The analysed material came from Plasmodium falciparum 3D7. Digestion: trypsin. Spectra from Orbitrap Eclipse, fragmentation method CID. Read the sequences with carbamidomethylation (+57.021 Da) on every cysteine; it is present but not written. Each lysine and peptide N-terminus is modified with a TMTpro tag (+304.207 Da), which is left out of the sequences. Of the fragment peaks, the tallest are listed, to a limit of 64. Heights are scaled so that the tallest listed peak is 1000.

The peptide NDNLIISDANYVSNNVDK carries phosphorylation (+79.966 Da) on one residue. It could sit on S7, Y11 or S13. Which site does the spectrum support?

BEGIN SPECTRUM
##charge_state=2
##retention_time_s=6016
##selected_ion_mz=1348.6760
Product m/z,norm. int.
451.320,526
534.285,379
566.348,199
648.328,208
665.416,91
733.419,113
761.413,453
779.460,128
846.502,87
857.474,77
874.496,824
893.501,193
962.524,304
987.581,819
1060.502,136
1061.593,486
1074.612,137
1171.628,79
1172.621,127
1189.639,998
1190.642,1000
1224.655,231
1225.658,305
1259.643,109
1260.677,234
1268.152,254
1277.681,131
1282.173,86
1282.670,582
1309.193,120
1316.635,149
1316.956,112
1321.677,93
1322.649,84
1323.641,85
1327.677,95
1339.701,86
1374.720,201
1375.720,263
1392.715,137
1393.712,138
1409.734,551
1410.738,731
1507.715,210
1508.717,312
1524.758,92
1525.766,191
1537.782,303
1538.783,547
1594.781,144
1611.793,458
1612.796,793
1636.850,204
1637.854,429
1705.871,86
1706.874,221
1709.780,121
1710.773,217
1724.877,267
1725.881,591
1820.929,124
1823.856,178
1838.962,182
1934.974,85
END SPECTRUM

S13 bears the modification, and the peptide is NDNLIISDANYVS(ph)NNVDK. Looking at y6 at 1060.502, b11 at 1537.782 and b12 at 1636.850, the match is with S13, not with Y11. Modification at S13 explains b8 at 1189.639, b9 at 1260.677 and b11 at 1537.782; modification at S7 does not.

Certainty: high
Assignments: 451.320 y1, 534.285 b2, 566.348 y2, 648.328 b3, 665.416 y3, 733.419 a4, 761.413 b4, 779.460 y4, 846.502 a5, 857.474 b5-NH3, 874.496 b5, 893.501 y5, 962.524 y6-H3PO4, 987.581 b6, 1060.502 y6, 1061.593 y7-H3PO4, 1074.612 b7, 1171.628 b8-H2O, 1172.621 b8-NH3, 1189.639 b8, 1190.642 b8 isotope, 1224.655 y8-H3PO4, 1225.658 y8-H3PO4 isotope, 1260.677 b9, 1374.720 b10, 1375.720 b10 isotope, 1409.734 y10-H3PO4, 1410.738 y10-H3PO4 isotope, 1507.715 y10, 1508.717 y10 isotope, 1524.758 y11-H3PO4, 1537.782 b11, 1538.783 b11 isotope, 1611.793 y12-H3PO4, 1612.796 y12-H3PO4 isotope, 1636.850 b12, 1705.871 b13-H3PO4, 1709.780 y12, 1710.773 y12 isotope, 1724.877 y13-H3PO4